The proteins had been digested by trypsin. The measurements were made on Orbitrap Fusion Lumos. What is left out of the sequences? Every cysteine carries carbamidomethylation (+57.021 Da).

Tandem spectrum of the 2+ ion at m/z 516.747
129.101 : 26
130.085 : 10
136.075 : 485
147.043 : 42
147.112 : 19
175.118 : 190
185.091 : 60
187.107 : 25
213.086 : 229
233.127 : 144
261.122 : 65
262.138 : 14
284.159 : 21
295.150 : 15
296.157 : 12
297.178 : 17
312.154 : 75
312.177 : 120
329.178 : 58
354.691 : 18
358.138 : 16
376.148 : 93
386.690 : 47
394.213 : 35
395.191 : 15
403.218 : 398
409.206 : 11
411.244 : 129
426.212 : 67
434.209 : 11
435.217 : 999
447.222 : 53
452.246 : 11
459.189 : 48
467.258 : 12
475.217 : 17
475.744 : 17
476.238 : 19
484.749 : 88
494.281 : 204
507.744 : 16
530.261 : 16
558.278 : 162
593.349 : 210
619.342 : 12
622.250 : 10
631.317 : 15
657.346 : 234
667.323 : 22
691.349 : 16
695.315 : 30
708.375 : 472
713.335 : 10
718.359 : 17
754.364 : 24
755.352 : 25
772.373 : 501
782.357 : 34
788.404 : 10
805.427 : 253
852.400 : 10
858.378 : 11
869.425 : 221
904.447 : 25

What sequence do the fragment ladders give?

The precursor at m/z 516.747, charge 2+, has a neutral mass of 1031.479 Da.

y ions, from the C-terminus, starting at water plus a proton (19.018):
y1 175.118: +156.100 = R
y2 312.177: +137.059 = H
y3 411.244: +99.067 = V
y4 558.278: +147.034 = M(+15.99)
y5 657.346: +99.068 = V
y6 772.373: +115.027 = D
y7 869.425: +97.052 = P
Delta (MH+ - last y): 163.06 = Y

From the N-terminus, the b series, with one proton (1.007) as its origin:
b2 261.122: +260.115 = maybe L/I + M(+15.99), or P + Y; order not shown
b3 376.148: +115.026 = D
b4 475.217: +99.069 = V
b5 622.250: +147.033 = M(+15.99)
b7 858.378: +236.128 = maybe H + V; order not shown
Gap from the last b ion to MH+ - H2O: 156.10 = R

YPDVM[Oxidation]VHR is the matched peptide, and its calculated mass is 1031.486 Da.

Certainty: 0.99
Peak annotations: imm Y = 136.075; y1 = 175.118; int. PD-CO = 185.091; int. PD = 213.086; a2 = 233.127; b2 = 261.122; y2-NH3 = 295.150; y5-CH4SO(2+) = 297.178; int. PDV = 312.154; y2 = 312.177; y5(2+) = 329.178; y6-CH4SO(2+) = 354.691; b3-H2O = 358.138; b3 = 376.148; y6(2+) = 386.690; y7-CH4SO(2+) = 403.218; y3 = 411.244; y7-H2O(2+) = 426.212; y7(2+) = 435.217; a4 = 447.222; int. PDVM[Oxidation] = 459.189; b4 = 475.217; parent-CH4SO(2+) = 484.749; y4-CH4SO = 494.281; parent-H2O(2+) = 507.744; y4 = 558.278; y5-CH4SO = 593.349; b5 = 622.250; y5 = 657.346; int. PDVM[Oxidation]VH = 695.315; y6-CH4SO = 708.375; y6-H2O = 754.364; y6-NH3 = 755.352; y6 = 772.373; y7-CH4SO = 805.427; y7-NH3 = 852.400; b7 = 858.378; y7 = 869.425